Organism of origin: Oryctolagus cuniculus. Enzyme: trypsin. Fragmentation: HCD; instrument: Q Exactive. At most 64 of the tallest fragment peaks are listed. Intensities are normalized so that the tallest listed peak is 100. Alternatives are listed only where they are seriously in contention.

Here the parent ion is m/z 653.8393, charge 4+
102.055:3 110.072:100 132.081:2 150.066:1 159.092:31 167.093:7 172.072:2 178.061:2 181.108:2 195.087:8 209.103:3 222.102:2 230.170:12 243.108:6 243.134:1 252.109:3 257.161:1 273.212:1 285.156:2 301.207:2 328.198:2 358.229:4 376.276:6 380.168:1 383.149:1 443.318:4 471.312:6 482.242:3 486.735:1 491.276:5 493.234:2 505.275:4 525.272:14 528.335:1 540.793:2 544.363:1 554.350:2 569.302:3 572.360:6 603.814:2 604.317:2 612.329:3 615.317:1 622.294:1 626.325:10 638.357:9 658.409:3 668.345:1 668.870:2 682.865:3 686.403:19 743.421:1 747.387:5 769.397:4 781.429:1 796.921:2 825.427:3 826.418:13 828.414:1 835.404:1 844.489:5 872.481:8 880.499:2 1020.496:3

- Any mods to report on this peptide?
  Yes. Modification entry: a TMT 6/10/11-plex tag on the N-terminus, methylthio (MMTS) blocking on C19 and a TMT 6/10/11-plex tag on K20.

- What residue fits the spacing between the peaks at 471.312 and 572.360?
  The distance between the peaks is 101.048, which fits the residue mass of threonine (T), 101.048.

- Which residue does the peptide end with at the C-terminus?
  Lysine (K)

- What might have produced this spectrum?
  {"[TMT6plex]-AGLTNWHAGNIEVGHGMIC[Methylthio]K[TMT6plex]": 0.99}

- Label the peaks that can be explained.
  - 376.276: y1+
- 525.272: y2+
- 638.357: y3+
- 769.397: y4+
- 826.418: y5+
- 482.242: y6++
- 1020.496: y7+
- 301.207: b1+
- 358.229: b2+
- 471.312: b3+
- 572.360: b4+
- 686.403: b5+
- 872.481: b6+
- 505.275: b7++
- 540.793: b8++
- 569.302: b9++
- 626.325: b10++
- 682.865: b11++
- 747.387: b12++
- 796.921: b13++
- 825.427: b14++
- 615.317: b16+++
- 554.350: b4-H2O+
- 273.212: a1+
- 443.318: a3+
- 544.363: a4+
- 658.409: a5+
- 844.489: a6+
- 167.093: GH-CO internal
- 172.072: GN internal
- 181.108: HA-CO internal
- 195.087: GH internal
- 209.103: HA internal
- 243.108: AGN internal
- 243.134: IE internal
- 252.109: GHG internal
- 285.156: GNI internal
- 380.168: HAGN internal
- 383.149: GHGM internal
- 102.055: imm. E
- 110.072: imm. H
- 159.092: imm. W
- 230.170: intact tag

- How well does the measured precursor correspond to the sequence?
  Expected m/z 653.8380; deviation +2.0 ppm.

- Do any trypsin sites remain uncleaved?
  Zero.